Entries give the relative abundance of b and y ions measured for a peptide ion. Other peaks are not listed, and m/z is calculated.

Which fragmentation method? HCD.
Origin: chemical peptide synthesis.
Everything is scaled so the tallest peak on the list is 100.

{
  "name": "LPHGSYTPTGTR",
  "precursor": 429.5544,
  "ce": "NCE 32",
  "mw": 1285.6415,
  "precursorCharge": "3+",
  "data": [[531.289, 100, "y5"], [434.236, 66, "y4"], [266.148, 41, "y5++"], [333.188, 33, "y3"], [175.119, 17, "y1"], [655.320, 12, "b6"], [211.144, 5, "b2"], [348.203, 5, "b3"], [492.257, 5, "b5"], [756.367, 4, "b7"], [276.167, 3, "y2"], [405.224, 3, "b4"], [632.336, 2, "y6"]]
}

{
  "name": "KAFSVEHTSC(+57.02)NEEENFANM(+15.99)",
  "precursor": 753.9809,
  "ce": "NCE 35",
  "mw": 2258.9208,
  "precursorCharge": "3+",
  "data": [[166.053, 100, "y1"], [280.096, 63, "y2"], [760.328, 24, "b13++"], [695.806, 19, "b12++"], [824.849, 19, "b14++"], [881.870, 18, "b15++"], [631.285, 12, "b11++"], [351.133, 10, "y3"], [200.139, 9, "b2"], [799.410, 9, "b7"], [662.351, 7, "b6"], [347.208, 6, "b3"], [533.308, 6, "b5"], [900.457, 6, "b8"], [574.264, 3, "b10++"], [955.405, 3, "b16++"], [494.248, 2, "b9++"], [498.202, 2, "y4"], [1390.606, 2, "b12"]]
}

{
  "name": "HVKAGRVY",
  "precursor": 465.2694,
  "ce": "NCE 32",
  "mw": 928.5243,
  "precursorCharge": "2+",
  "data": [[693.404, 100, "y6"], [237.135, 41, "b2"], [792.473, 32, "y7"], [565.309, 22, "y5"], [494.272, 4, "y4"], [182.081, 3, "y1"], [325.198, 2, "b6++"], [347.206, 2, "y6++"], [396.740, 2, "y7++"]]
}

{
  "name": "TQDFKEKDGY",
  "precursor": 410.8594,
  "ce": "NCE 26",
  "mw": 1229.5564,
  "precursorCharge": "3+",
  "data": [[443.719, 100, "y7++"], [501.232, 56, "y8++"], [565.262, 45, "y9++"], [345.140, 32, "b3"], [611.267, 24, "y5"], [230.114, 20, "b2"], [370.185, 15, "y6++"], [182.081, 13, "y1"], [482.225, 9, "y4"], [239.103, 8, "y2"], [739.362, 8, "y6"], [525.249, 3, "b9++"], [354.130, 2, "y3"], [886.430, 2, "y7"], [310.656, 1, "b5++"], [496.738, 1, "b8++"]]
}

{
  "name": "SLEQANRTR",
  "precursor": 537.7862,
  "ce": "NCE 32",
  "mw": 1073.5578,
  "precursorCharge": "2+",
  "data": [[175.119, 100, "y1"], [373.207, 73, "y6++"], [201.123, 66, "b2"], [437.728, 35, "y7++"], [900.453, 21, "b8"], [874.449, 18, "y7"], [276.167, 17, "y2"], [330.166, 15, "b3"], [799.406, 15, "b7"], [617.348, 11, "y5"], [458.225, 10, "b4"], [546.311, 10, "y4"], [745.406, 7, "y6"]]
}

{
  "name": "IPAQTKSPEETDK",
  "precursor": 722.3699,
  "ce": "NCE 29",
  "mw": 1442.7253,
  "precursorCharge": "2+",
  "data": [[665.828, 100, "y12++"], [1233.596, 18, "y11"], [805.357, 15, "y7"], [617.302, 13, "y11++"], [649.317, 12, "b12++"], [933.452, 11, "y8"], [1034.500, 11, "y9"], [211.144, 9, "b2"], [363.187, 8, "y3"], [410.240, 8, "b4"], [718.325, 5, "y6"], [147.113, 4, "y1"], [262.140, 4, "y2"], [581.783, 4, "y10++"], [639.382, 4, "b6"], [726.414, 3, "b7"], [1162.559, 3, "y10"]]
}

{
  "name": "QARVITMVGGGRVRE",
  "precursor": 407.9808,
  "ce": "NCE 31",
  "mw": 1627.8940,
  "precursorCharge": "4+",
  "data": [[415.236, 100, "y8++"], [480.756, 72, "y9++"], [365.701, 70, "y7++"], [531.280, 63, "y10++"], [500.952, 22, "y14+++"], [455.272, 17, "b4"], [568.357, 8, "b5"], [669.404, 8, "b6"], [356.204, 6, "b3"], [148.060, 5, "y1"], [403.230, 4, "y3"], [477.273, 4, "y13+++"], [587.822, 4, "y11++"], [337.191, 3, "y6++"], [637.356, 3, "y12++"], [800.445, 3, "b7"], [730.395, 2, "y7"], [304.162, 1, "y2"], [335.206, 1, "b6++"], [829.464, 1, "y8"]]
}

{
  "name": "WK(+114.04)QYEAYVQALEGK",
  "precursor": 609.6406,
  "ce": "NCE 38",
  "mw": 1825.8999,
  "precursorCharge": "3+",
  "data": [[517.298, 100, "y5"], [204.134, 93, "y2"], [645.357, 84, "y6"], [744.425, 81, "y7"], [920.426, 78, "b6"], [147.113, 65, "y1"], [446.261, 51, "y4"], [333.177, 48, "y3"], [849.389, 31, "b5"], [557.283, 30, "b3"], [907.488, 29, "y8"], [720.346, 24, "b4"], [978.525, 24, "y9"], [1083.489, 23, "b7"]]
}

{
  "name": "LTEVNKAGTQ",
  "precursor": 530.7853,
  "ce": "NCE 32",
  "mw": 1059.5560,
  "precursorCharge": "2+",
  "data": [[846.432, 100, "y8"], [618.321, 89, "y6"], [717.389, 85, "y7"], [215.139, 54, "b2"], [947.479, 41, "y9"], [147.076, 37, "y1"], [504.278, 29, "y5"], [344.182, 16, "b3"], [248.124, 9, "y2"], [376.183, 7, "y4"], [474.243, 6, "y9++"], [557.293, 4, "b5"]]
}

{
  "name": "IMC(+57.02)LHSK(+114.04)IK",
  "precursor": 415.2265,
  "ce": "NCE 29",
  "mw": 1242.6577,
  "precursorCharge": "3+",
  "data": [[565.794, 100, "y8++"], [500.274, 57, "y7++"], [726.426, 54, "y5"], [589.367, 53, "y4"], [363.716, 28, "y5++"], [839.510, 27, "y6"], [147.113, 19, "y1"], [420.259, 13, "y6++"], [502.335, 12, "y3"], [260.197, 9, "y2"], [405.162, 9, "b3"], [999.540, 9, "y7"], [984.475, 5, "b7"], [492.741, 3, "b7++"], [245.132, 2, "b2"]]
}

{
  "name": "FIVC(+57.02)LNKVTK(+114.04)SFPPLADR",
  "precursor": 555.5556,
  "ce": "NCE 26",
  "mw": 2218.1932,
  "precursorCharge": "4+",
  "data": [[668.373, 100, "y6"], [334.690, 97, "y6++"], [571.320, 86, "y5"], [261.160, 44, "b2"], [653.688, 19, "y16+++"], [361.183, 18, "y3"], [474.267, 18, "y4"], [691.382, 15, "y17+++"], [550.301, 14, "b13+++"], [776.421, 10, "b12++"], [850.478, 9, "y14++"], [517.950, 8, "b12+++"], [572.809, 8, "y9++"], [623.333, 8, "y10++"], [175.119, 7, "y1"], [286.164, 7, "y5++"], [815.441, 7, "y7"], [902.473, 7, "y8"], [633.343, 6, "b5"], [702.887, 6, "b11++"], [360.228, 5, "b3"], [520.259, 5, "b4"], [659.371, 5, "b10++"], [930.493, 5, "y15++"], [408.224, 4, "y7++"], [487.778, 4, "b8++"], [538.302, 4, "b9++"], [620.665, 4, "y15+++"], [875.481, 4, "b7"], [438.244, 3, "b7++"], [582.652, 3, "b14+++"], [672.867, 3, "y11++"], [974.549, 3, "b8"], [1075.597, 3, "b9"], [290.146, 2, "y2"], [620.346, 2, "b15+++"], [747.386, 2, "b6"], [793.936, 2, "y13++"], [824.948, 2, "b13++"], [439.916, 1, "b10+++"]]
}

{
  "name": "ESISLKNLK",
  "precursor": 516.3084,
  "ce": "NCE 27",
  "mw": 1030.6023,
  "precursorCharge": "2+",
  "data": [[702.451, 100, "y6"], [408.271, 42, "y7++"], [451.787, 42, "y8++"], [502.335, 33, "y4"], [147.113, 25, "y1"], [217.082, 25, "b2"], [615.419, 25, "y5"], [815.535, 25, "y7"], [351.729, 17, "y6++"], [374.240, 17, "y3"], [885.504, 8, "b8"]]
}